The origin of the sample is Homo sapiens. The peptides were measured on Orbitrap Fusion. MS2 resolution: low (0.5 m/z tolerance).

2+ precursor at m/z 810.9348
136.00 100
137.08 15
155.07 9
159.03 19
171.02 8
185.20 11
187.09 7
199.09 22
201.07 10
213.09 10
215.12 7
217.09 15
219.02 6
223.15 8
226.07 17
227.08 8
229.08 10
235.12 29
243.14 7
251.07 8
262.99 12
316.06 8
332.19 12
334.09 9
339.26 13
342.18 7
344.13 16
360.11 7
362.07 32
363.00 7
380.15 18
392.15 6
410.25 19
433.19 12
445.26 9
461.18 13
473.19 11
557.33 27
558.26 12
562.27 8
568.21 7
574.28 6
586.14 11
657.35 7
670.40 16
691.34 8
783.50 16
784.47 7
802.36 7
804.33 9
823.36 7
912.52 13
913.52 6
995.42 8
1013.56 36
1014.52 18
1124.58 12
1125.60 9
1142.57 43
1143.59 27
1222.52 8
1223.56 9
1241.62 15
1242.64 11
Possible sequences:
#1 ESYVETELIFALAK[Label:13C(6)15N(2)]: 0.99
Modifications: a heavy SILAC label on K14; Chemical formula: C69[13C]6H117N13[15N]2O24; Calculated monoisotopic mass: 1619.8538 Da; Mass error: +0.8 ppm; Intensity explained: 59%; Backbone bonds with an ion: 12 of 13; Residues the ladder does not order: E1-S2
Peak identities:
- 136.00: imm Y
- 1142.57: y10
- 1013.56: y9
- 362.07: b3-H2O
- 557.33: y5
- 1143.59: y10 M+1
- 199.09: b2-H2O
- 410.25: y4
- 1014.52: y9 M+1
- 380.15: b3
- 226.07: y2
- 783.50: y7
- 670.40: y6
- 217.09: b2
- 1241.62: y11
- 912.52: y8
- 339.26: y3
- 461.18: b4-H2O
- 1124.58: y10-H2O
- 558.26: y5 M+1
- 1242.64: y11 M+1
- 155.07: y1
- 691.34: b6-H2O
- 363.00: b3-H2O M+1
- 784.47: y7 M+1
- 913.52: y8 M+1